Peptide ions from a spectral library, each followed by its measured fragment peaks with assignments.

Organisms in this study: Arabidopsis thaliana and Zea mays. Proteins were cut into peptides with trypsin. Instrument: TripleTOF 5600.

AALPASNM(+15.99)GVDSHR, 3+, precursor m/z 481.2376
[115.089,3](a2)  [129.107,3]
[143.082,8](b2)  [169.105,5]
[175.122,3](y1)  [211.150,8]
[228.190,4]  [256.164,10](b3)
[256.177,10]  [304.159,7]
[312.178,5](y2)  [374.852,3]
[387.223,5]  [396.184,20](y11^3)
[396.509,5]  [396.532,7]
[399.212,14](y3)  [403.234,7]
[404.250,11]  [433.881,10](y12^3)
[436.210,4]  [445.791,15]
[445.823,6]  [472.254,3]
[472.778,3]  [490.244,11]
[501.232,3](y9-NH3^2)  [509.737,6](y9^2)
[510.227,4]  [514.235,16](y4)
[514.268,6]  [515.256,6]
[545.244,13](y10^2)  [561.802,5]
[568.389,6]  [569.402,5]
[574.238,3](internal PASNM(+15.99)G)  [574.241,5]
[584.765,7](y11-H2O^2)  [584.807,4]
[585.282,5]  [593.777,100](y11^2)
[594.253,4]  [594.317,8]
[631.371,6]  [650.329,9](y12^2)
[650.811,3]  [670.314,7](y6)
[670.348,8]  [676.343,5]
[735.350,3]  [753.375,8](y7-CH4SO)
[773.401,19]  [774.422,3]
[817.390,3](y7)  [846.428,3]
[867.430,3]  [931.411,6](y8)
[954.425,8]  [1000.461,3](y9-H2O)
[1012.437,4]  [1018.447,8](y9)
[1122.554,18]  [1169.492,5](y11-NH3)
Confidence: secure

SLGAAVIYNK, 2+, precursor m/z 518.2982
[129.108,10]  [173.131,44](a2)
[201.126,21](b2)  [201.148,9]
[243.145,6](y2-H2O)  [258.140,7](b3)
[258.153,9]  [261.158,19](y2)
[299.172,11](internal GAAV)  [301.193,6]
[313.212,6]  [382.217,11](b5-H2O)
[384.264,5]  [400.225,6](b5)
[406.244,5]  [412.262,6]
[418.232,6](y8^2)  [424.216,33](y3)
[499.303,6](b6)  [500.759,6]
[509.292,6](parent-H2O^2)  [526.289,5]
[537.313,24](y4)  [560.319,6]
[561.313,9]  [576.288,6]
[577.321,6]  [636.360,7](y5)
[636.392,12]  [707.392,10]
[707.424,13](y6)  [707.445,12]
[708.436,14]  [778.474,13](y7)
[789.397,8]  [819.458,6]
[835.435,14]  [835.465,100](y8)
[835.497,54]  [835.513,21]
[933.513,3]
Confidence: secure